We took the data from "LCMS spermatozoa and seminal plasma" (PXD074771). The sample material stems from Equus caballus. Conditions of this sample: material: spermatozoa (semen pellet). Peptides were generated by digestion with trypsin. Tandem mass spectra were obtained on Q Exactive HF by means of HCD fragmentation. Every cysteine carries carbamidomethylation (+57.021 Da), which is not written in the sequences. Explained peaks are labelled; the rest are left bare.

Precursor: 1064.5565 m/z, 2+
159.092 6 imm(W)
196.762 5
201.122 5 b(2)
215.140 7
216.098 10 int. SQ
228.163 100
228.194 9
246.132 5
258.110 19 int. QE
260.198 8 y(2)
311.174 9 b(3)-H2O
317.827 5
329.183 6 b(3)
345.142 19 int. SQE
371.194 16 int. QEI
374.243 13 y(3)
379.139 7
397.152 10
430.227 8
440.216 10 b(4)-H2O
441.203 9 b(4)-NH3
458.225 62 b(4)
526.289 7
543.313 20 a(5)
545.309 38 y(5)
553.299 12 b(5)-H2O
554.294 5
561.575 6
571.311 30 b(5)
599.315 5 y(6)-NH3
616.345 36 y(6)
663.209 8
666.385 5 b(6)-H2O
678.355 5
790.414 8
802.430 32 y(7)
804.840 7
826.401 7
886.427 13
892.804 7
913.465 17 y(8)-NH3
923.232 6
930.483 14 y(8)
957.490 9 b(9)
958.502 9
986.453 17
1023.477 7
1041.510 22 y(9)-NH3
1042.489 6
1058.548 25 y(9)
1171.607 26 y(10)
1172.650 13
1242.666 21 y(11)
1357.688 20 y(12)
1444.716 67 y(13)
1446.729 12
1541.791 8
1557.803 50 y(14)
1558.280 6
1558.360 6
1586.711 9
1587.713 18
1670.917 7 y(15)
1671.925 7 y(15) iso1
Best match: LSQEILSDALQQWAGNNIK [firm, 99%]
Modifications: none
Formula: C93H150N26O31
Mass error: +1.1 ppm
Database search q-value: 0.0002
Source protein: Small membrane A-kinase anchor protein (C2orf88, A0A9L0RUM5)
Protein's organism: Equus caballus
Neutral mass: 2127.098 Da
Order taken from the database: L1-S2, G15-N16, I18-K19